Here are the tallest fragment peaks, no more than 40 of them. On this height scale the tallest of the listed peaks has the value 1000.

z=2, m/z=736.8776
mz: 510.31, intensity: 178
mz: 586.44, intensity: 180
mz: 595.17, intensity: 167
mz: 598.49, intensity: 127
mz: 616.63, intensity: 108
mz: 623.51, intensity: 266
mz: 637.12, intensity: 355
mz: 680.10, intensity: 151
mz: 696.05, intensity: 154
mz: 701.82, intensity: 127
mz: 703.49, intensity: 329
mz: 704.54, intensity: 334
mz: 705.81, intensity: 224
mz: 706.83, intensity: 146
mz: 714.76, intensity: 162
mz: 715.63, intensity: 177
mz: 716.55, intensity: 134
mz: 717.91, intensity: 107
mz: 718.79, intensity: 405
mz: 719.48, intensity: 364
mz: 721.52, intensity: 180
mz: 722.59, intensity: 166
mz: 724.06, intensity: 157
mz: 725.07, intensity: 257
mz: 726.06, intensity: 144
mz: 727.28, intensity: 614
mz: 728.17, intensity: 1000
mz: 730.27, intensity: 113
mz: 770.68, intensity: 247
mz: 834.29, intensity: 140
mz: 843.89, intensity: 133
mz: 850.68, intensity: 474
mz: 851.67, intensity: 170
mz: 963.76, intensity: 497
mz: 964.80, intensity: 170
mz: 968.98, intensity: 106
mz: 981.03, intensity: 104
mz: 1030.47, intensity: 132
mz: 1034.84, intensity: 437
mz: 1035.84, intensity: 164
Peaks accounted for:
616.63	y_6
703.49	y_7 +S
850.68	y_8 +F
963.76	y_9 +L
1034.84	y_10 +A
637.12	y_12 2+ +TH
701.82	y_13 2+ +E
510.31	b_5
623.51	b_6 +L
770.68	b_7 +F
598.49	y_6-H2O
728.17	p-H2O 2+
851.67	y_8 isotope
964.80	y_9 isotope
1035.84	y_10 isotope
Call: AETHALFSADAIAR, firm, 99%
Elemental formula: C64H101N19O21
Explained intensity: 48%
Stretches of unproven order: T3-H4, A9-R14

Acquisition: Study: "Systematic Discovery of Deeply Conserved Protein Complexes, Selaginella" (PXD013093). Sample from Selaginella moellendorffii. Sample conditions: run type: fraction series; material: green tissue; extract: native protein extract, size exclusion chromatography; fraction: SEC fraction 20. Peptides were produced with trypsin as the protease. Instrument | Orbitrap Fusion Lumos. Fragment tolerance: 0.5 m/z.